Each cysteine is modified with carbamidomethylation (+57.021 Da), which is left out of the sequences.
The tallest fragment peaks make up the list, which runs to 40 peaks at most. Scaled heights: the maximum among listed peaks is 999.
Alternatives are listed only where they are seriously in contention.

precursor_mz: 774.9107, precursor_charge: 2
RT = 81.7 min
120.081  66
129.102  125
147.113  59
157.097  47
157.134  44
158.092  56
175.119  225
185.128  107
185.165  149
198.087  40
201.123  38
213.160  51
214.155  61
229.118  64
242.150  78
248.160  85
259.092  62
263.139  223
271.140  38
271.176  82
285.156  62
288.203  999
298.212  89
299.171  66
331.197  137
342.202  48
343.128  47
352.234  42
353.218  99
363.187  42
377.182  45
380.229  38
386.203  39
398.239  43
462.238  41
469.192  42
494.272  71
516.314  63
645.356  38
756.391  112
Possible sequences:
#1 VIEGNSGLFVAMPSK (prob. 0.90)
Modifications: none
Matched intensity: 17%
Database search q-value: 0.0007
Source protein: Putative septation protein SpoVG (spoVG, Q99WA5)
Position in protein: 36-50
Taxon: Staphylococcus aureus
Residues the ladder does not order: V1-I2, G4-A11, P13-S14
Fragment annotation: [(185.165, "a(2)"), (331.197, "y(3)"), (129.102, "y(1)-H2O"), (120.081, "imm. F"), (147.113, "y(1)"), (213.160, "b(2)"), (342.202, "b(3)"), (462.238, "y(4)")]

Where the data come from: The sample was prepared from Staphylococcus aureus. Cells were lysed with lysostaphin and deoxycholate, reduced with TCEP, alkylated with chloroacetamide, precipitated with chloroform-methanol, digested with trypsin and desalted on C18. Analysis was by nanoLC reversed-phase C18 on a Q Exactive HF-X with nano-ESI. Digestion protease: trypsin.